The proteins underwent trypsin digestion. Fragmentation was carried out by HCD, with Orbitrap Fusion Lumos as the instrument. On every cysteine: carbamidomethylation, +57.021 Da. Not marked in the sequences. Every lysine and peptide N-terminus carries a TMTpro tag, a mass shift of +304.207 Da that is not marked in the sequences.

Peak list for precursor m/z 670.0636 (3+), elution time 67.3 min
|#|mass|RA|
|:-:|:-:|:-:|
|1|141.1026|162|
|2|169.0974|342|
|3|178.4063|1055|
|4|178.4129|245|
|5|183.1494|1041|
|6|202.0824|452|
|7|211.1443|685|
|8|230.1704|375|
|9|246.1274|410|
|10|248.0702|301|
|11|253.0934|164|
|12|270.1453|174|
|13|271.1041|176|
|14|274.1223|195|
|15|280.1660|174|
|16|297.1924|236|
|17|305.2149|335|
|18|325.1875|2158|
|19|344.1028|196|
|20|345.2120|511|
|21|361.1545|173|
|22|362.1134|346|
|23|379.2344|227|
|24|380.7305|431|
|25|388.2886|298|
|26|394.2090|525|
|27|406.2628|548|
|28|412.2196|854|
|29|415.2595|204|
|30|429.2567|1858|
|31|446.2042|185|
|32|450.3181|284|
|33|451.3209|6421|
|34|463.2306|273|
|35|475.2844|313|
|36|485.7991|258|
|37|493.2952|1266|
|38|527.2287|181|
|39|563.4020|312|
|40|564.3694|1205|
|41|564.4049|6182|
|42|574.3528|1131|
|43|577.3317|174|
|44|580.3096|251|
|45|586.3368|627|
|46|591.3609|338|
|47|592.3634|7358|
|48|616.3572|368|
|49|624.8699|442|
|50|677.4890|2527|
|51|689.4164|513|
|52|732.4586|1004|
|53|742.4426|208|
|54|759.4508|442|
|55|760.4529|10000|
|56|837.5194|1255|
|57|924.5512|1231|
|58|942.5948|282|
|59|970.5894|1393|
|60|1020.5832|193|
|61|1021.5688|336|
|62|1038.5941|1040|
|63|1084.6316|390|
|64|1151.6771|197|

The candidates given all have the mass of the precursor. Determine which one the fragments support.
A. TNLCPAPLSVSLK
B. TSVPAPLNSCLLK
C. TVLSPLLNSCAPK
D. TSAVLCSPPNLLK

Option B: TSVPAPLNSCLLK. Matched fragment ions of the b and y series: 3 for A, 15 for B, 2 for C and 5 for D.

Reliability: 0.99
Annotation: 141.1026 is int PA-CO, 169.0974 is int PA, 183.1494 is int PL-CO, 202.0824 is int NS, 211.1443 is int PL, 246.1274 is int CL-CO, 248.0702 is int SC, 274.1223 is int CL, 305.2149 is whole tag, 325.1875 is int PLN, 344.1028 is int NSC-H2O, 361.1545 is int SCL, 362.1134 is int NSC, 379.2344 is int PAPL, 406.2628 is b1, 412.2196 is int PLNS, 451.3209 is y1, 475.2844 is b2-H2O, 493.2952 is b2, 564.3694 is a3, 564.4049 is y2, 574.3528 is b3-H2O, 580.3096 is int PAPLNS, 592.3634 is b3, 616.3572 is y8-NH3++, 624.8699 is y8++, 677.4890 is y3, 689.4164 is b4, 732.4586 is a5, 742.4426 is b5-H2O, 760.4529 is b5, 837.5194 is y4, 924.5512 is y5, 942.5948 is a7, 970.5894 is b7, 1020.5832 is y6-H2O, 1021.5688 is y6-NH3, 1038.5941 is y6, 1084.6316 is b8, 1151.6771 is y7